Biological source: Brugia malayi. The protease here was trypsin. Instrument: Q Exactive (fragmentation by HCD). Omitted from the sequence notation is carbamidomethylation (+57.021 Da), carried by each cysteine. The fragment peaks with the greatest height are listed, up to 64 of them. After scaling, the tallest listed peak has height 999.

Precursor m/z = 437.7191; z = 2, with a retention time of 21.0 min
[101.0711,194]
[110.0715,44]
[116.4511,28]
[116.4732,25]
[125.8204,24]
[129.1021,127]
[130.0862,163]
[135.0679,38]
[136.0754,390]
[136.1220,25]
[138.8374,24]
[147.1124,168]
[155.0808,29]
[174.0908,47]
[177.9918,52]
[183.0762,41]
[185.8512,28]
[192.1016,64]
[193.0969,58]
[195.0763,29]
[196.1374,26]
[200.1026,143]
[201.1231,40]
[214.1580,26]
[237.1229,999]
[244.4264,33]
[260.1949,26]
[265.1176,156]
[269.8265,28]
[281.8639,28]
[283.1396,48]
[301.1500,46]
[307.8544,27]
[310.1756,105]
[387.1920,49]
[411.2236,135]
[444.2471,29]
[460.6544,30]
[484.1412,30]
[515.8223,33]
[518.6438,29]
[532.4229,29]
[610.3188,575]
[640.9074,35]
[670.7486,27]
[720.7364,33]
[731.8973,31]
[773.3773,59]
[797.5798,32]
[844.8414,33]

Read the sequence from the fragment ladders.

Precursor: m/z 437.7191; charge: 2+; neutral mass: 873.424 Da.

y ladder, read from the C-terminal end, beginning with water plus a proton (19.018):
y1 147.1124: +128.0946 = K
y2 310.1756: +163.0632 = Y
y3 411.2236: +101.0480 = T
y5 610.3188: +199.0952 = maybe A + Q; order not shown
y6 773.3773: +163.0585 = Y
From the last y ion up to MH+: 101.05 = T

Reading, N- to C-terminus: TY[gap 199.0952]TYK (unresolved stretches are given as masses).

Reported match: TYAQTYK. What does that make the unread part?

The gap of 199.0952 is AQ, calculated 199.096.
Calculated mass 873.423 Da; observed 873.424 Da.

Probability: 95%
Assigned peaks:
mz,ion
101.07,imm. Q
129.10,y_1-H2O
130.09,y_1-NH3
136.08,imm. Y
147.11,y_1
200.10,int. AQ
237.12,a_2
265.12,b_2
283.14,int. AQT-H2O
301.15,int. AQT
310.18,y_2
387.19,y_6++
411.22,y_3
610.32,y_5
773.38,y_6